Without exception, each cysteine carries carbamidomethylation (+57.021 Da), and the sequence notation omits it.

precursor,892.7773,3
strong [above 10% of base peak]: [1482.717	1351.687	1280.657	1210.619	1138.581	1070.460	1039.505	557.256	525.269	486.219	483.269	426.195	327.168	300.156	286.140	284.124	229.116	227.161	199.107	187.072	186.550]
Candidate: DAVEAALPADAAVMAAAVADWHVANAR (strong, 90%)
Mods: none | Molecular formula: C116H182N34O37S | Calculated mass: 2675.3126 Da | Source protein: Coenzyme A biosynthesis bifunctional protein CoaBC (coaBC, A1B934) | Position in protein: 284-310 | Species: Paracoccus denitrificans | Observed mass: 2675.310 Da | Order not fixed by the main ion series: D1-A2, E4-A5, L7-V13, A19-R27
Fragment matches:
b6: 557.256
y14: 1482.717
b3: 286.140
b2: 187.072
y13: 1351.687
y9: 1039.505
y12: 1280.657
internal VE: 229.116
y10: 1138.581
b5: 486.219
internal PAD: 284.124
internal PADAA: 426.195
internal PADAAV: 525.269
internal AVE: 300.156

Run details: The sample derives from Paracoccus denitrificans PD1222. The sample: strain: PD1222; material: cells; time: mid-exponential phase; extract: SDS lysate, tryptic peptides (SP3). Protease for the digest: trypsin. Which instrument? Q Exactive.